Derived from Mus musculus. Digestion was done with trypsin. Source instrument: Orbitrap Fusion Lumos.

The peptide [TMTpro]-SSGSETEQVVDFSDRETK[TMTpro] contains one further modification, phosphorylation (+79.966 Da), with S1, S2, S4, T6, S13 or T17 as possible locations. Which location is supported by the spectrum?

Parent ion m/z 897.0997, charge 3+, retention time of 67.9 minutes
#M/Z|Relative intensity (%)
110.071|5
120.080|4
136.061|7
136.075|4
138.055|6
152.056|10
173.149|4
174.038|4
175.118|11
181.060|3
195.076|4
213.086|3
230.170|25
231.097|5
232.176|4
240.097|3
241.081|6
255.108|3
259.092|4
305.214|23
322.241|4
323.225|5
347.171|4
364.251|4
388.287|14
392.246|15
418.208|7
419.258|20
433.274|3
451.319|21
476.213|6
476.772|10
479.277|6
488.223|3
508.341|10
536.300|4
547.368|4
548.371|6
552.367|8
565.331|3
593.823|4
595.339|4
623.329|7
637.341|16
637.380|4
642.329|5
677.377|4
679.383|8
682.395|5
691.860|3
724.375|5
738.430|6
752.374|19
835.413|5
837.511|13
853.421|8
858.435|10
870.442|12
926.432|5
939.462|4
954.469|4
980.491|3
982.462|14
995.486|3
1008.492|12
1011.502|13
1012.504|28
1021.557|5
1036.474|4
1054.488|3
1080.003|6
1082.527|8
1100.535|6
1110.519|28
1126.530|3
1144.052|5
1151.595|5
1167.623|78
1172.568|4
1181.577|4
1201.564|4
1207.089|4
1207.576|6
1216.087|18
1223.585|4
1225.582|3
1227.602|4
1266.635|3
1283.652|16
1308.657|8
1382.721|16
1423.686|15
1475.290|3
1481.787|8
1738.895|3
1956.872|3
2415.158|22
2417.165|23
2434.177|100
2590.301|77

Checked against y4^2 at 419.258, y5^2 at 476.772 and y4 at 837.511: S13 fits, no fit for T17. The assignment to S13 agrees with b7 at 982.462, b8 at 1110.519 and b11 at 1423.686, while the assignment to T6 does not. b5 at 752.374, b8 at 1110.519 and b11 at 1423.686 can be matched with the modification on S13, but not with it on S4. S13 is the modified position, so the peptide reads [TMTpro]-SSGSETEQVVDFS[Phospho]DRETK[TMTpro].

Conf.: secure, 99%
Explained peaks: b8 at 1110.52, intact tag at 305.21, y1 at 451.32, y4^2 at 419.26, b5 at 752.37, y8-H3PO4 at 1283.65, y9-H3PO4 at 1382.72, b11 at 1423.69, b1 at 392.25, b7 at 982.46, y4 at 837.51, y5^2 at 476.77, b6 at 853.42, y10-H3PO4 at 1481.79, a8 at 1082.53, b10 at 1308.66, y2 at 552.37, b4 at 623.33, b2 at 479.28, y17-H3PO4^2 at 1100.54, a5 at 724.38, y8-H3PO4^2 at 642.33, y6-H3PO4 at 1021.56, b6-H2O at 835.41, a4 at 595.34, a7 at 954.47, b3 at 536.30, a1 at 364.25, imm. F at 120.08, y12-H3PO4 at 1738.90, y9-H3PO4^2 at 691.86